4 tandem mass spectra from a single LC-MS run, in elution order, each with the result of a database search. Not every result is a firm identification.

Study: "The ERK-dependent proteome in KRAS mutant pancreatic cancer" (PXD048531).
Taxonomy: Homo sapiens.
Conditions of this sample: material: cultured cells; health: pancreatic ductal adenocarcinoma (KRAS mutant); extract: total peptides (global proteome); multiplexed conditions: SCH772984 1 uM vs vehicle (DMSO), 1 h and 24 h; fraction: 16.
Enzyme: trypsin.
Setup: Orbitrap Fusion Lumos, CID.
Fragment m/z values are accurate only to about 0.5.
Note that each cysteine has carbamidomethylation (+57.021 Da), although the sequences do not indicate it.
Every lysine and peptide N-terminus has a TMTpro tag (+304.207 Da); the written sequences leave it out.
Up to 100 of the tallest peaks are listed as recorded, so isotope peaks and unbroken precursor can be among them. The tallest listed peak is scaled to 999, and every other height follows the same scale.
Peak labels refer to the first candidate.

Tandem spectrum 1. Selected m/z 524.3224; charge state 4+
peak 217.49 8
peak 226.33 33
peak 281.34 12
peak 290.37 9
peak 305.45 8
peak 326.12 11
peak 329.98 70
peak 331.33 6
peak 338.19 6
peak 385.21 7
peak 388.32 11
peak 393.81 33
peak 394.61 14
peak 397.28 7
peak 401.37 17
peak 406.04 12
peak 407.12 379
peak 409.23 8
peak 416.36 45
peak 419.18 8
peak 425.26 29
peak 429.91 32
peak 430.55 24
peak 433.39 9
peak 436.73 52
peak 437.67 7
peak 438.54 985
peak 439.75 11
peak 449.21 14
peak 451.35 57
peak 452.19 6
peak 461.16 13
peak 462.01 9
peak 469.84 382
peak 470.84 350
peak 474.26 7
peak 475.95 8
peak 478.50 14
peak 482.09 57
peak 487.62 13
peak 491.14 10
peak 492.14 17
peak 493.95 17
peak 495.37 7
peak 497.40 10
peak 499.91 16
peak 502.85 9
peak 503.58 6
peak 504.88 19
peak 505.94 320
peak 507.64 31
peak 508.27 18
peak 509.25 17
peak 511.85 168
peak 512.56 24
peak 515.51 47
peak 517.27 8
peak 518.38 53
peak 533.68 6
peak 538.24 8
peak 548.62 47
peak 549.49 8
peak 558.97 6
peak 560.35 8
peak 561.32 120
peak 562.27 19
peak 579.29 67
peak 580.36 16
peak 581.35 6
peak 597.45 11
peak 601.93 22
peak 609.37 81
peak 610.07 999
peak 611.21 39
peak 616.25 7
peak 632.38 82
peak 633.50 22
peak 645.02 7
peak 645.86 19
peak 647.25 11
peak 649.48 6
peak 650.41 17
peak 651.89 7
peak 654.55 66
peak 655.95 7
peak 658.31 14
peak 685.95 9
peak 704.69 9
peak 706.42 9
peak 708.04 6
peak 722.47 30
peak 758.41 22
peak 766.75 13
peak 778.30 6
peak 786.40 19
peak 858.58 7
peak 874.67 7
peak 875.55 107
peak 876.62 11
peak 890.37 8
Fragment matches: 610.07 is b5++ | 438.54 is y5++ | 511.85 is y8+++ | 561.32 is b2+ | 875.55 is y5+ | 632.38 is y3-H2O+ | 579.29 is y2+ | 654.55 is y6++ | 451.35 is y1+ | 226.33 is y1++ | 722.47 is b7++ | 633.50 is y3-H2O+ isotope | 562.27 is b2+ isotope | 580.36 is y2+ isotope | 876.62 is y5+ isotope | 452.19 is y1+ isotope
Suggested sequence: QQPQKPQAQK selected as M+1
Confidence: very strong, 99%
Protein match: Protein RRP5 homolog (PDCD11, Q14690)
Order not shown by the fragments: Q1-Q2, P3-Q4, P6-Q7

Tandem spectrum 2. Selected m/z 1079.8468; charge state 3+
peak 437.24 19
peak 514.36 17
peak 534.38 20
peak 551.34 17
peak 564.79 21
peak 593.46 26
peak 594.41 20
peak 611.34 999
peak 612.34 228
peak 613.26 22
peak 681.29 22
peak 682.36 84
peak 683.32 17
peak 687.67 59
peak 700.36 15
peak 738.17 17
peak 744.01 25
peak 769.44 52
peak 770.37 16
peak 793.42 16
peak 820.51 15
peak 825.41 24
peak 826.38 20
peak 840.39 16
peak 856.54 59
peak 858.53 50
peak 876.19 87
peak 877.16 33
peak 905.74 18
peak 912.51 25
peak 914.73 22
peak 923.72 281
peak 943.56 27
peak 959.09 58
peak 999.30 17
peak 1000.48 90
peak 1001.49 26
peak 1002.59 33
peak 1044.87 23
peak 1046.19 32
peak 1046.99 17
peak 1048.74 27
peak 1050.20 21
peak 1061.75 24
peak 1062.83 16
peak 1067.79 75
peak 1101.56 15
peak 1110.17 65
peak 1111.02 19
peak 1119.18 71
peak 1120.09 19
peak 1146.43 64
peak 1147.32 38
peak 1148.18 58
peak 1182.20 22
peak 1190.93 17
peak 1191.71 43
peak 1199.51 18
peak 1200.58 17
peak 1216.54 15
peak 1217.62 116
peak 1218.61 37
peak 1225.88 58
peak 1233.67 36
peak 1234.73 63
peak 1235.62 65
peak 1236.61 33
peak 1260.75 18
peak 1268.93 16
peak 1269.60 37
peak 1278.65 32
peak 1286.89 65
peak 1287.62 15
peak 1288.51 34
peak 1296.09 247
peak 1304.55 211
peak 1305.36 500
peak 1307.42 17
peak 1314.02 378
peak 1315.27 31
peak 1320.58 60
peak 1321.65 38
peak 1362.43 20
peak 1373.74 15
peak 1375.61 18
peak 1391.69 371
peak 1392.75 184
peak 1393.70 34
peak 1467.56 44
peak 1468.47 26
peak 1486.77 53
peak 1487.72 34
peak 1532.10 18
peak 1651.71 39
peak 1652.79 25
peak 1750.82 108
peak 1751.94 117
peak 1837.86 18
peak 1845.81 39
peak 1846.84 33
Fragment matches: 611.34 is y5+ | 1314.02 is b24++ | 1391.69 is b11+ | 923.72 is y18++ | 612.34 is y5+ isotope | 1304.55 is b24-H2O++ | 1392.75 is b11+ isotope | 1751.94 is b14+ isotope | 1750.82 is b14+ | 1000.48 is y10+ | 876.19 is b14++ | 682.36 is y6+ | 1119.18 is b19++ | 1146.43 is b8+ | 1234.73 is b22++ | 1320.58 is b10+ | 856.54 is y8+ | 959.09 is y19++ | 1486.77 is y15+ | 769.44 is y7+ | 1651.71 is b13+ | 1845.81 is y18+ | 1321.65 is b10+ isotope | 1147.32 is b8+ isotope | 1233.67 is b9+ | 1487.72 is y15+ isotope | 1846.84 is y18+ isotope | 1002.59 is y20++ | 1046.19 is y21++ | 943.56 is y9+ | 1001.49 is y10+ isotope | 912.51 is b6+ | 1652.79 is b13+ isotope | 744.01 is y15++ | 825.41 is b5+ | 681.29 is b3+ | 1837.86 is b15+ | 683.32 is y6+ isotope | 770.37 is y7+ isotope
Suggested sequence: DNFGSSSFSSAPYVSNDGLGSSSAPPLER selected as M+1
Confidence: moderate, 80%
Alternative assignments: DNFGSSSFSSAPYVSN(deam)DGLGSSSAPPLER (very weak, 5%)
A deamidated peptide is hard to tell from a heavier isotope of the unmodified one.
Protein match: Cyclin-dependent kinase 13 (CDK13, Q14004)

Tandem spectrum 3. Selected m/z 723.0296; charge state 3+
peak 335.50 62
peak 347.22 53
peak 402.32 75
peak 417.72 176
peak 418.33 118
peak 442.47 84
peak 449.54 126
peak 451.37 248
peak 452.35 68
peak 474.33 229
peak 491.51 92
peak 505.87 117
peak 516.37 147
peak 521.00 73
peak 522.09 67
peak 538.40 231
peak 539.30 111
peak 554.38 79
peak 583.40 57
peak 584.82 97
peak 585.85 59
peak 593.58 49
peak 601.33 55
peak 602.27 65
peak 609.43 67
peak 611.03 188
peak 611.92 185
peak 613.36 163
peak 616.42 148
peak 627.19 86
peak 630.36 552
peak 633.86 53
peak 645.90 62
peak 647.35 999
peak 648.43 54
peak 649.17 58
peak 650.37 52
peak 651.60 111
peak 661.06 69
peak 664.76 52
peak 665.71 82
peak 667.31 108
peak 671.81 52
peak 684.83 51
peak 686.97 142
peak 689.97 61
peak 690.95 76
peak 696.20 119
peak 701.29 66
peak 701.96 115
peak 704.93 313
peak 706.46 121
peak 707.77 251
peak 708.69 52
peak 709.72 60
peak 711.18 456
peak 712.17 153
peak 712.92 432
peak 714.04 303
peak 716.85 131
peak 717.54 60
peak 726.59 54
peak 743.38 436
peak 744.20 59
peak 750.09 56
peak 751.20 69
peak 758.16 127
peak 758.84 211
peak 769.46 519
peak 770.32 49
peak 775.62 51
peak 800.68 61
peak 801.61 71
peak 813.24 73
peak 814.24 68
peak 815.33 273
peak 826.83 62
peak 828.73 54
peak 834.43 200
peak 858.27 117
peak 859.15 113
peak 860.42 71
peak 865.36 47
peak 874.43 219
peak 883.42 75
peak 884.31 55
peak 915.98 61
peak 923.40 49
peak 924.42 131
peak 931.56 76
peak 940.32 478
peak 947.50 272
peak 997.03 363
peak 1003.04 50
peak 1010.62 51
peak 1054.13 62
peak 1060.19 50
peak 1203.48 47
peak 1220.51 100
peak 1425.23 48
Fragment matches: 647.35 is b9++ | 630.36 is y5+ | 769.46 is b11++ | 940.32 is b14++ | 743.38 is y6+ | 712.92 is b10++ | 997.03 is b15++ | 947.50 is b6+ | 474.33 is b6++ | 874.43 is y7+ | 834.43 is b5+ | 611.03 is y10++ | 417.72 is b5++ | 613.36 is y5-NH3+ | 516.37 is y4+ | 667.31 is y11++ | 1220.51 is y10+ | 883.42 is b13++ | 402.32 is y3+ | 744.20 is y6+ isotope | 1203.48 is y10-NH3+
Suggested sequence: NMGNLICDAMINNNLR
Confidence: very strong, 99%
Protein match: 5'-nucleotidase (NT5E, P21589)
Termini: one end was not made by the enzyme
Order not shown by the fragments: N1-L5, C7-A9

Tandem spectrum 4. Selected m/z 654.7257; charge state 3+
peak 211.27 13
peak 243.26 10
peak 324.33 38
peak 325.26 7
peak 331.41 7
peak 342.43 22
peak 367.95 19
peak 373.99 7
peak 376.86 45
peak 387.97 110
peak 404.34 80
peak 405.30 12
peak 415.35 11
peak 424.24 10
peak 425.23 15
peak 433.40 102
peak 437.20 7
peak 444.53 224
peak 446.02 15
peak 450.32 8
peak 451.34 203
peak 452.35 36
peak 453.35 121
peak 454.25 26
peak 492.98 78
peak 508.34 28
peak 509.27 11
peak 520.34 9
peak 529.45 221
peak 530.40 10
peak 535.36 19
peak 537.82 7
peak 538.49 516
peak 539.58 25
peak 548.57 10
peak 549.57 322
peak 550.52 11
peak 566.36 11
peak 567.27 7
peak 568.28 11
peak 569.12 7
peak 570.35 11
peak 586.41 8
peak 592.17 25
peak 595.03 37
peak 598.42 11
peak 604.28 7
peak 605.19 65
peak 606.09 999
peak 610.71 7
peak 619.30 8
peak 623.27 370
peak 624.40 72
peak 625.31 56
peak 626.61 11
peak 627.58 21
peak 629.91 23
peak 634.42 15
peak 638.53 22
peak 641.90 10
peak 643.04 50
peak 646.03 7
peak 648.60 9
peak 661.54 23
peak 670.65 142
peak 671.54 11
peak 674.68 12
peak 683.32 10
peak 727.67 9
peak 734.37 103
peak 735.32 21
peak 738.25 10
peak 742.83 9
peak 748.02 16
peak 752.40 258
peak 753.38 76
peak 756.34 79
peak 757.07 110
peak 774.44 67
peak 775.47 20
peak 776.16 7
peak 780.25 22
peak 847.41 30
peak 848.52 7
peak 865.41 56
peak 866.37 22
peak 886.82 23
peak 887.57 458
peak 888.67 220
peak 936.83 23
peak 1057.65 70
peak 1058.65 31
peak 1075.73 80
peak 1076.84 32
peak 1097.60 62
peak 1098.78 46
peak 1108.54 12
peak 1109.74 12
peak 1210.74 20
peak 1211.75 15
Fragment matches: 606.09 is b8++ | 538.49 is y7++ | 887.57 is b5+ | 623.27 is y3+ | 549.57 is b7++ | 752.40 is y4+ | 444.53 is b5++ | 529.45 is y7-H2O++ | 888.67 is b5+ isotope | 451.34 is y1+ | 670.65 is b9++ | 387.97 is b4++ | 734.37 is y4-H2O+ | 433.40 is y5++ or y1-H2O+ | 1075.73 is y7+ | 404.34 is b1+ | 492.98 is b6++ | 753.38 is y4+ isotope | 624.40 is y3+ isotope | 1057.65 is y7-H2O+ | 774.44 is b4+ | 1097.60 is b7+ | 865.41 is y5+ | 1098.78 is b7+ isotope | 376.86 is y4++ | 595.03 is y8++ | 452.35 is y1+ isotope | 1076.84 is y7+ isotope | 847.41 is y5-H2O+ | 508.34 is y2+ | 780.25 is y11++ | 866.37 is y5+ isotope | 735.32 is y4-H2O+ isotope | 775.47 is b4+ isotope | 405.30 is b1+ isotope | 509.27 is y2+ isotope | 848.52 is y5-H2O+ isotope
Suggested sequence: VPCILPIIEN(deam)GK
Confidence: strong, 95%
Protein match: ERBB receptor feedback inhibitor 1 (ERRFI1, Q9UJM3)
Order not shown by the fragments: P2-I4